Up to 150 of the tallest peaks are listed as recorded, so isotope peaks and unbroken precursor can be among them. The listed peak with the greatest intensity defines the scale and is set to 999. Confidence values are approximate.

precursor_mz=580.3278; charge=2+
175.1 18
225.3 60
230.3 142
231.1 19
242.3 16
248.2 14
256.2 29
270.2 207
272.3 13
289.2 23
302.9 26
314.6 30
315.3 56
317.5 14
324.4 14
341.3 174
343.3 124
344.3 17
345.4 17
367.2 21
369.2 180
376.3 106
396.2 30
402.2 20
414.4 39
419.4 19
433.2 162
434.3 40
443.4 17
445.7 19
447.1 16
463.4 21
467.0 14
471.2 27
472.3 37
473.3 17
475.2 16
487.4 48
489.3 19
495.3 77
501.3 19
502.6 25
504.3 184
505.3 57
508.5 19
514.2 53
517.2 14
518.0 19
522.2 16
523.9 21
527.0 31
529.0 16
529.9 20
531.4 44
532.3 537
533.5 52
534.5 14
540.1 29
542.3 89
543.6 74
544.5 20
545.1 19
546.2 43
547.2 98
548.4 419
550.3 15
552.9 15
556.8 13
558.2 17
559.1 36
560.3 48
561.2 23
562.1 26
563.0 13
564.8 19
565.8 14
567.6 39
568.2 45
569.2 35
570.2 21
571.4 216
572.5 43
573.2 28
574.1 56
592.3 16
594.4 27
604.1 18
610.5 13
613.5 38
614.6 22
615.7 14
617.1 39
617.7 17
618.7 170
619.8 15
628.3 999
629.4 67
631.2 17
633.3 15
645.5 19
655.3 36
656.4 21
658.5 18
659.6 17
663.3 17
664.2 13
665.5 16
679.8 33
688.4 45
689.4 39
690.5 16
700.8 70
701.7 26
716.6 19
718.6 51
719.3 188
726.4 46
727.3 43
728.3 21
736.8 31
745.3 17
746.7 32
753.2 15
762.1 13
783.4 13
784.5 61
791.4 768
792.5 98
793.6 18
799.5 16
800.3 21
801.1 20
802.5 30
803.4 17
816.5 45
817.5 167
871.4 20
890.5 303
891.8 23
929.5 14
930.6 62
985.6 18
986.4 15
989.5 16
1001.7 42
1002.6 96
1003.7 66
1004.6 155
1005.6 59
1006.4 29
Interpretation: LGVVYPEINR
Confidence in the match: 0.99
Chemical formula: C53H86N14O15; Theoretical neutral mass: 1158.6397 Da; Precursor mass error: +1.2 ppm; Intensity explained: 40%; Bonds covered: 6 of 9; Neutral mass: 1158.641 Da; Residues whose order the peaks leave open: L1-V3, N9-R10
Peaks accounted for:
mz,ion
628.3,y5
791.4,y6
532.3,b5
890.5,y7
571.4,parent-H2O(2+)
270.2,b3
369.2,b4
341.3,a4
792.5,y6 iso1
533.5,b5 iso1
531.4,y4
289.2,y2
402.2,y3

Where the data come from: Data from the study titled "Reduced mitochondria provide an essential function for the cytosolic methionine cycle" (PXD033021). Species sampled: Paratrimastix pyriformis. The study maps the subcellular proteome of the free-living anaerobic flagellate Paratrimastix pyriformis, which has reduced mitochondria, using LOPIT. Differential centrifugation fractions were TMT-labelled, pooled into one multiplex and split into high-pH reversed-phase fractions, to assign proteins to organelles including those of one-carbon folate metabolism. Conditions of this sample: material: cells; tmt channels: differential centrifugation subcellular fractions (LOPIT). Protease: trypsin. Mass spectrometer: Orbitrap Fusion. Fragmentation method: CID. Fragment m/z values are accurate only to about 0.5.